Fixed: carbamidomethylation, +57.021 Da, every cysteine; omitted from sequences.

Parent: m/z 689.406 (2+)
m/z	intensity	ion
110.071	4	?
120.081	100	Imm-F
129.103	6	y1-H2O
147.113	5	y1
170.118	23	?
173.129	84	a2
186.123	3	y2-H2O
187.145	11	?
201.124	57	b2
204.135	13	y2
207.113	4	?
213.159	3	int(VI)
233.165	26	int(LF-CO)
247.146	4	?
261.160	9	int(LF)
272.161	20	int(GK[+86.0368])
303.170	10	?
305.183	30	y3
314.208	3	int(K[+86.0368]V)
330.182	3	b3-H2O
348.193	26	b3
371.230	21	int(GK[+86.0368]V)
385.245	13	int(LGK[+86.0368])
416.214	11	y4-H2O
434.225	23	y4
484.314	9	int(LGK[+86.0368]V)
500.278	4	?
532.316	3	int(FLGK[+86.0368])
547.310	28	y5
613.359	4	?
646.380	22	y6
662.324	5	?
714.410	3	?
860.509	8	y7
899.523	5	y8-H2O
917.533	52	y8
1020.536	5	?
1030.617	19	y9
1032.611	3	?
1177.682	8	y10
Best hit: SLFLGK[+86.0368]VIETGK [90%]
Mods: hydroxyisobutyrylation on K6
Monoisotopic mass: 1376.7915 Da
Intensity explained: 89%
Bond coverage: 10 of 11
Protein match: Contactin-associated protein-like 2 (Cntnap2, Q9CPW0)
Precursor neutral mass: 1376.797 Da

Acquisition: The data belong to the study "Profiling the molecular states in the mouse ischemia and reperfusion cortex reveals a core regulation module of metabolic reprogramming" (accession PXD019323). organism=Mus musculus. Digest: trypsin. Precursors were fragmented using HCD; instrument: Q Exactive Plus.